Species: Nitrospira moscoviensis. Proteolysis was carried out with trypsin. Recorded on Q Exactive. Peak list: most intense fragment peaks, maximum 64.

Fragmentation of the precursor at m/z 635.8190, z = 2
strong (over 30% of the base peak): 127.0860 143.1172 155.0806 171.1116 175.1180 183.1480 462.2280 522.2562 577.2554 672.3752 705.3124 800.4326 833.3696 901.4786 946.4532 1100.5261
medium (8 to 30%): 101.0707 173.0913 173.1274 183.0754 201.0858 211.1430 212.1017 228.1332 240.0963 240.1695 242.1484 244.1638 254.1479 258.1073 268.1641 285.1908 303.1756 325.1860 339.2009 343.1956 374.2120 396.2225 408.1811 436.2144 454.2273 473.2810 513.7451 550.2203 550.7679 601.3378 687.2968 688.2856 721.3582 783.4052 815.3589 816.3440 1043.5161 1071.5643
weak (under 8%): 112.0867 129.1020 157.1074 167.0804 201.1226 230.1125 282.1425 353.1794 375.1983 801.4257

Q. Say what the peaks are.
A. Imm-Q 101.0707; Imm-R-NH3 112.0867; int GP-CO 127.0860; a(2) 143.1172; int GP 155.0806; y(1)-H2O 157.1074; b(2) 171.1116; y(1) 175.1180; int PL-CO 183.1480; int PL 211.1430; b(3) 228.1332; int LQ 242.1484; int VGP 254.1479; int GPL 268.1641; b(4) 325.1860; int PLQ 339.2009; y(3) 375.1983; int GPLQ 396.2225; y(7)-H2O 2+ 408.1811; y(4) 462.2280; y(9)-NH3 2+ 513.7451; y(9) 2+ 522.2562; y(10) 2+ 550.7679; y(5) 577.2554; y(6)-H2O 687.2968; y(6)-NH3 688.2856; y(6) 705.3124; y(7)-H2O 815.3589; y(7)-NH3 816.3440; y(7) 833.3696; y(8) 946.4532; y(10) 1100.5261

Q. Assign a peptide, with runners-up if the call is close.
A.
#1 AVGPLQQDSAER - 99%
Probably mixed in: EAGLTQAQVAQR/2 at m/z 636.33, with b(2) 201.0858; b(3) 258.1073; y(2) 303.1756; y(3) 374.2120; y(4) 473.2810; y(5) 601.3378; y(6) 672.3752; y(7) 800.4326; y(8) 901.4786